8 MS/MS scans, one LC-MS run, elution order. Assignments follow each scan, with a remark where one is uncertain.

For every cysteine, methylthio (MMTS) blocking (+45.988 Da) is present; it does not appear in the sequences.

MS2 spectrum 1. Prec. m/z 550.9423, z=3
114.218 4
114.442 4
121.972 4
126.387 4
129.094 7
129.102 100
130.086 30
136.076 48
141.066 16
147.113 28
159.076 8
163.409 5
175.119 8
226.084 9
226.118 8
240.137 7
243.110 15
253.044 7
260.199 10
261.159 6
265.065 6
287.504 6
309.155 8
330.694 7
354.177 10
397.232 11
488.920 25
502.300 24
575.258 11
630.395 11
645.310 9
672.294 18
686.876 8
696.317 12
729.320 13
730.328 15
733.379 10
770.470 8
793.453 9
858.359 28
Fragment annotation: y1-H2O at 129.102 | imm. Y at 136.076 | y1-NH3 at 130.086 | y1 at 147.113 | b7 at 858.359 | y11+++ at 488.920 | y4 at 502.300 | int(NQ) at 243.110 | b6 at 729.320 | b11++ at 696.317 | y6++ at 397.232 | b9++ at 575.258 | y5 at 630.395 | y2 at 260.199 | y6 at 793.453 | a2 at 159.076
Putative IDs:
  AN[+0.9840]QREEEYKNQIK (0.85)
  ANQ[+0.9840]REEEYKNQIK (0.15)
Elemental formula: C69H111N21O26; Source protein: Eukaryotic translation initiation factor 5B isoform X1 (LOC103506877, A0A3Q0IMY8); Protein positions: 587-599

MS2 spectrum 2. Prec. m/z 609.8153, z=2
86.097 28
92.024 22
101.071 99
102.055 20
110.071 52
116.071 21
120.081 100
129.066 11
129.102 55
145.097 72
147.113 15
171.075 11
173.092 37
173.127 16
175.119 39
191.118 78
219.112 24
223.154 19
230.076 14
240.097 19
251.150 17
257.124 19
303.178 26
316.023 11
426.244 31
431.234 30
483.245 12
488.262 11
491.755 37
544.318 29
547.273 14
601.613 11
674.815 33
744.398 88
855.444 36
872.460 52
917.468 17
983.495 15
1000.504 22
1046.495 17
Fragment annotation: imm. F at 120.081 | imm. Q at 101.071 | y6 at 744.398 | a2 at 191.118 | y7 at 872.460 | y1 at 175.119 | y8-H2O++ at 491.755 | y3 at 431.234 | y4 at 544.318 | imm. L/I at 86.097 | y2 at 303.178 | b2 at 219.112 | y8 at 1000.504 | int(QQ) at 257.124 | y8-NH3 at 983.495
Putative IDs:
  AFQQGE[+14.0157]LQQR (0.90)
Elemental formula: C52H83N17O17; Source protein: Allergen Cr-PI (LOC103514781, A0A1S4EI64); Protein positions: 84-93

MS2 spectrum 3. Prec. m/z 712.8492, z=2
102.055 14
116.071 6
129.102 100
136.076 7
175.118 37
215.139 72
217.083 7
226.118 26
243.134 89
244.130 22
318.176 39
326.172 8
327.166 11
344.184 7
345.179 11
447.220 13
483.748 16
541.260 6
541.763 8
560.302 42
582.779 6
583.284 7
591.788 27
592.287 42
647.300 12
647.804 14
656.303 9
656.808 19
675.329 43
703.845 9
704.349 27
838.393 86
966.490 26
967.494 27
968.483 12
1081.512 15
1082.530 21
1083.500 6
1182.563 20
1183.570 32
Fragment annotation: b2 at 243.134 | y6 at 838.393 | a2 at 215.139 | y5 at 675.329 | y4 at 560.302 | y2 at 318.176 | y1 at 175.118 | y9++ at 591.788 | y7 isotope at 967.494 | y7 at 966.490 | int(DK) at 244.130 | y9 at 1182.563 | y7++ at 483.748 | y8 at 1081.512 | imm. E at 102.055 | y10-H2O++ isotope at 647.804 | y3 at 447.220 | y10-H2O++ at 647.300 | int(TDK-H2O) at 327.166 | int(TDK) at 345.179 | precursor-H2O++ at 703.845 | y10++ at 656.303 | y8++ isotope at 541.763 | b3-H2O at 326.172 | y9-H2O++ isotope at 583.284 | imm. Y at 136.076 | int(TD) at 217.083 | b3 at 344.184 | y9-H2O++ at 582.779 | y8++ at 541.260
Putative IDs:
  LETDKYDLEE[+14.0157]R (0.85)
  LETDKYDLE[+14.0157]ER (0.05)
Elemental formula: C61H97N15O24

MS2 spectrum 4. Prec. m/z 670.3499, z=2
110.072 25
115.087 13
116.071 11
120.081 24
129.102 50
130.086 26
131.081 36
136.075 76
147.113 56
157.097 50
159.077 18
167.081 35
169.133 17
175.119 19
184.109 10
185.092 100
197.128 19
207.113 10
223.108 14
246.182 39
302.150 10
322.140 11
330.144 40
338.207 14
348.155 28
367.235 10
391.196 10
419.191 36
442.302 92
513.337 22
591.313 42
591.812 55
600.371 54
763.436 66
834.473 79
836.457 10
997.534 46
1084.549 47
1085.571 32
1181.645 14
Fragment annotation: int(PS) at 185.092 | y4 at 442.302 | y8 at 834.473 | imm. Y at 136.075 | y7 at 763.436 | y1 at 147.113 | y11++ isotope at 591.812 | y6 at 600.371 | int(PS-CO) at 157.097 | y1-H2O at 129.102 | y9 at 997.534 | y11++ at 591.313 | int(PSY-H2O) at 330.144 | y2 at 246.182 | int(APSY) at 419.191 | a2 at 131.081 | int(PS-H2O) at 167.081 | int(PSY) at 348.155 | y1-NH3 at 130.086 | y5 at 513.337 | int(PV) at 197.128 | b2 at 159.077 | int(PV-CO) at 169.133 | int(SYA) at 322.140 | int(APVV) at 367.235
Putative IDs:
  SAPSYAYSAPVVK (0.99)
Elemental formula: C62H94N14O19; Source protein: Cuticle protein 12.5-like (LOC103511709, A0A1S3D5E8); Protein positions: 112-124

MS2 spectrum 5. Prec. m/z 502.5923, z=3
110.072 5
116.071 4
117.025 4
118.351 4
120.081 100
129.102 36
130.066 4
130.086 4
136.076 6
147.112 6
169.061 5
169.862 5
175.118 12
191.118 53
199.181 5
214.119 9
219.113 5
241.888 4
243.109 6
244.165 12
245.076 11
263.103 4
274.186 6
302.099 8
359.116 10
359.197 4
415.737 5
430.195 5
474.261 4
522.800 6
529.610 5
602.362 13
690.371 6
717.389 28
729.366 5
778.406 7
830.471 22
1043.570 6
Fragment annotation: imm. F at 120.081 | a2 at 191.118 | y6 at 717.389 | y7 at 830.471 | y5 at 602.362 | y1 at 175.118 | int(DE) at 245.076 | int(DEGG) at 359.116 | int(GGV) at 214.119 | int(DEG) at 302.099 | y10 at 1043.570 | int(N[+0.9840]GEK) at 430.195 | y7++ at 415.737 | b2 at 219.113 | y6++ at 359.197 | int(FD) at 263.103
Putative IDs:
  AFDEGGVIN[+0.9840]GEKLR (0.90)
Elemental formula: C65H104N18O23; Source protein: Myosin regulatory light chain 2 (LOC103515034, A0A3Q0J580); Protein positions: 71-84

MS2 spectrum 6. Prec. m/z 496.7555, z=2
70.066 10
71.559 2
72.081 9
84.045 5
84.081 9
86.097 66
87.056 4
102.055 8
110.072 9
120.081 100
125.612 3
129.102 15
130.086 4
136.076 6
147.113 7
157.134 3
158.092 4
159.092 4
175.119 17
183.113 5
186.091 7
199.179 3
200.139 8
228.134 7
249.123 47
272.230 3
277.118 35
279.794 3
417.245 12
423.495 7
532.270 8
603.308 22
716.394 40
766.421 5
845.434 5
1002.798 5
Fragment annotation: no assignments
Putative IDs: unassigned

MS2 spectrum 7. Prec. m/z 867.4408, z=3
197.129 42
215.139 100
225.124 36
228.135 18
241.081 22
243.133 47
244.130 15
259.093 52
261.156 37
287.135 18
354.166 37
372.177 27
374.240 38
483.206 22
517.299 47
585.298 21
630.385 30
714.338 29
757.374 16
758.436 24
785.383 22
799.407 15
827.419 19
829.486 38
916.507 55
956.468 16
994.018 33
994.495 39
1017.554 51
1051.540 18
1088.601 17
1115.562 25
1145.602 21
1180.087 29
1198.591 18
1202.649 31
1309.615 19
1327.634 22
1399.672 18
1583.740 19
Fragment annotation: a2 at 215.139 | y8 at 916.507 | int(EE) at 259.093 | y9 at 1017.554 | y4 at 517.299 | b2 at 243.133 | y3 at 374.240 | y7 at 829.486 | b3-H2O at 354.166 | y2 at 261.156 | b2-H2O at 225.124 | y19++ at 994.018 | y12 at 1202.649 | y5 at 630.385 | b3 at 372.177 | y6 at 758.436 | b4-H2O at 483.206 | b11 at 1327.634 | int(EE-H2O) at 241.081 | y11 at 1145.602 | b15 at 1583.740 | b11-H2O at 1309.615 | int(SAQ) at 287.135 | b9-H2O at 1051.540 | b10 at 1198.591 | int(LN) at 228.135 | y10 at 1088.601 | b8 at 956.468 | y15-H2O++ at 757.374 | y2-NH3 at 244.130
Putative IDs:
  ELEELGERLEEAGGATSAQIE[+14.0157]LNK (0.90)
Elemental formula: C109H182N30O43

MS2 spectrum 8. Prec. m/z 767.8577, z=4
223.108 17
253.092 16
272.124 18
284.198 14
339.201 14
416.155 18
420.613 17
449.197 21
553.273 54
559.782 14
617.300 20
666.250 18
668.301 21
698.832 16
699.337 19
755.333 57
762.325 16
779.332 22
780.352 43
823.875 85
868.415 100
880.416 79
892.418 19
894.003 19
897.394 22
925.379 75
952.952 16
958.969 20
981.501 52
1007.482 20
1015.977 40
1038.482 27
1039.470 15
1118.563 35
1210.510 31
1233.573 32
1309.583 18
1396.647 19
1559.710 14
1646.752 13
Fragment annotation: y7 at 868.415 | y13++ at 823.875 | y14++ at 880.416 | b8 at 925.379 | y6 at 755.333 | y4 at 553.273 | y8 at 981.501 | y12++ at 780.352 | y17++ at 1015.977 | y9 at 1118.563 | y10 at 1233.573 | b11 at 1210.510 | a8 at 897.394 | y5 at 668.301 | y10++ at 617.300 | y11++ isotope at 699.337 | y11 at 1396.647 | int(N[+0.9840]GV) at 272.124 | b12 at 1309.583 | int(YDH) at 416.155 | y11++ at 698.832 | b7 at 762.325 | int(DH) at 253.092 | y12 at 1559.710 | y9++ at 559.782 | y13 at 1646.752
Putative IDs:
  GFESHFGYLN[+0.9840]GVISYYDHILSDQYSR (0.90)
Elemental formula: C141H194N34O44; Source protein: Arylsulfatase B-like (LOC103517846, A0A1S3DG86); Protein positions: 143-168

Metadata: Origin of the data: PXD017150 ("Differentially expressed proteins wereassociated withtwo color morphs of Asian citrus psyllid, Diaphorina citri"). Organism(s): Diaphorina citri. The enzyme used for digestion was trypsin. Analysis was carried out on Q Exactive.